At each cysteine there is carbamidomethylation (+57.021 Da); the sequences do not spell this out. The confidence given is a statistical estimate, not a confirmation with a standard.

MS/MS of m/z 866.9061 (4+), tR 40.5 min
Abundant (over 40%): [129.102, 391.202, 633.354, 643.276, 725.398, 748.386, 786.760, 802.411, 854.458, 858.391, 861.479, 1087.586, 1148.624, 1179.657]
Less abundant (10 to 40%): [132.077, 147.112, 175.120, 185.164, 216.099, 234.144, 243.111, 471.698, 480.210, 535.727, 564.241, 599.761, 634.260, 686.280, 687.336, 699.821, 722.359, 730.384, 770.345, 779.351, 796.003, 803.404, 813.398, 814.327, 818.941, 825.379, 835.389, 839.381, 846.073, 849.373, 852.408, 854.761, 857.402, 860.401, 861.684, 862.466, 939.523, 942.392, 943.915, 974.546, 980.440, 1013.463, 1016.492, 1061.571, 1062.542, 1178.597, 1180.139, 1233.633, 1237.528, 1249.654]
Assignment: PDSRDDQQQGASLGTSQDNSQTSSLIDGQTLSK 99%
Modifications: none | Explained intensity: 42% | Bond coverage: 18 of 32 | Protein: Long-chain-fatty-acid--CoA ligase ACSBG1 (Acsbg1, Q99PU5) | Measured neutral mass: 3463.595 Da | Termini: one end was not made by the enzyme | Order not shown by the fragments: P1-D6, G14-D18, N19-Q21, G28-L31
What each peak is: 748.386: y_7, 861.479: y_8, 129.102: y_1-H2O, 643.276: b_12^2, 633.354: y_6, 1148.624: y_11, 974.546: y_9, 1061.571: y_10, 942.392: b_8, 535.727: b_9^2, 686.280: b_6, 147.112: y_1, 699.821: b_13^2, 634.260: b_12-H2O^2, 814.327: b_7, 1237.528: b_24-NH3^2, 770.345: b_15-NH3^2, 234.144: y_2, 1249.654: y_12, 599.761: b_11^2, 564.241: b_10^2, 943.915: b_18^2, 471.698: b_8^2, 216.099: internal GAS, 730.384: y_7-H2O

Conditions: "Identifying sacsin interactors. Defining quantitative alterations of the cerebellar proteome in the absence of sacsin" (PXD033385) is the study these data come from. Organisms in this study: Homo sapiens and Mus musculus. Recorded for this sample: strain: C57BL/6; material: cerebellum; genotype: Sacs knockout; extract: whole tissue lysate (8 M urea); method: Orbitrap Exploris 480. Enzymatic digestion was performed using trypsin. Precursor fragmentation: HCD.